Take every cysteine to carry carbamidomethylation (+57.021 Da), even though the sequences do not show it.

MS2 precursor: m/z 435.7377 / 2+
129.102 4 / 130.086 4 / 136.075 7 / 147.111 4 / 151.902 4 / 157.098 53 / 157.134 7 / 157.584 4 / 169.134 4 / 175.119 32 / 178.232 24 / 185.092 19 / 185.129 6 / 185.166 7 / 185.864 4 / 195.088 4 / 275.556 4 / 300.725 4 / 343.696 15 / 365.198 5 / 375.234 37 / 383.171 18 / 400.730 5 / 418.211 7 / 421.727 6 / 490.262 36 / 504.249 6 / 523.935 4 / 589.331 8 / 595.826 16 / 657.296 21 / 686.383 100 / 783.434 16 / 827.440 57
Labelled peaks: 157.098 (a2); 175.119 (y1); 185.092 (b2); 343.696 (y6++); 375.234 (y3); 490.262 (y4); 589.331 (y5); 686.383 (y6); 783.434 (y7)
Match: SPPVN[Deamidated]LSR, confident
Formula: C37H63N11O13; Share of listed intensity explained: 57%; Bonds covered: 6 of 7; Species: Trichoplusia ni; Measured neutral mass: 869.461 Da; Order not shown by the fragments: L6-S7

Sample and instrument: Species listed for the study: Spodoptera frugiperda and Trichoplusia ni. Sample conditions: strain: High Five; material: cells; extract: tryptic peptides, high pH reversed-phase prefractionated; method: MaxQuant Andromeda peak list, HCD FTMS. Cleavage enzyme: trypsin. Where isotope peaks gave a fragment's charge, it was converted to its singly charged m/z.